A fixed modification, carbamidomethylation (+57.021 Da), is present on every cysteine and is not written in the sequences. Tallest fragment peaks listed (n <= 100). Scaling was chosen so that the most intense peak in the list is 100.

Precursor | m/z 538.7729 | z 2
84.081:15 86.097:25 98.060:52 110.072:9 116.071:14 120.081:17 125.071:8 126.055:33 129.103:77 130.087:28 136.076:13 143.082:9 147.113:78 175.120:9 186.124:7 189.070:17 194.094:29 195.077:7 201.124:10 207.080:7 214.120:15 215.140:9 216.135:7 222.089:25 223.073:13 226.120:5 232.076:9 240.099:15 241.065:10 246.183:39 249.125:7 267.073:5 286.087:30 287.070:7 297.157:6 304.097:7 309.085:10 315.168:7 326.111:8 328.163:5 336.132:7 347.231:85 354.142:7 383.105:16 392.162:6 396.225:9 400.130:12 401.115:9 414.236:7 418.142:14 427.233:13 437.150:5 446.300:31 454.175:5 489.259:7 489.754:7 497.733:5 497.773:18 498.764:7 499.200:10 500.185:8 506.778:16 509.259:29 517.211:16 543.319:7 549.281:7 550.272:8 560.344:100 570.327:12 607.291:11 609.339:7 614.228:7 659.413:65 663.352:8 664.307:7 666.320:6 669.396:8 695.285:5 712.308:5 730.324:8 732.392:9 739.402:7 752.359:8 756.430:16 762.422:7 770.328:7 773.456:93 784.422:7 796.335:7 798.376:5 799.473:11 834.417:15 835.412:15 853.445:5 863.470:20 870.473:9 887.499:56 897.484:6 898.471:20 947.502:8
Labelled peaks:
147.113 → y1 +K
246.183 → y2 +V
347.231 → y3 +T
446.300 → y4 +V
560.344 → y5 +N
659.413 → y6 +V
773.456 → y7 +N
887.499 → y8 +N
304.097 → b2 +(ac)-M(ox)N
418.142 → b3 +N
517.211 → b4 +V
730.324 → b6 +NV
129.103 → y1-H2O
130.087 → y1-NH3
215.140 → y4-NH3 2+
543.319 → y5-NH3
756.430 → y7-NH3
870.473 → y8-NH3
240.099 → b2-CH4SO
286.087 → b2-H2O
287.070 → b2-NH3
354.142 → b3-CH4SO
400.130 → b3-H2O
401.115 → b3-NH3
499.200 → b4-H2O
500.185 → b4-NH3
614.228 → b5-NH3
666.320 → b6-CH4SO
712.308 → b6-H2O
506.778 → precursor-CH4SO 2+
186.124 → int NV-CO
201.124 → int VT
214.120 → int NV
297.157 → int NVT-H2O
315.168 → int NVT
328.163 → int NNV
414.236 → int VNVT
427.233 → int NVNV
84.081 → Imm-K-NH3
Proposed sequence: (ac)-M(ox)NNVNVTVK (good, 90%)
PTMs: acetylation on the N-terminus and oxidation on M1
Elemental formula: C44H77N13O16S
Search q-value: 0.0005
Order not shown by the fragments: none

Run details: Source species: Prevotella intermedia ATCC 25611 = DSM 20706. Experimental condition: strain: ATCC 25611. The sample was digested using trypsin. For these measurements the instrument was Orbitrap Fusion Lumos.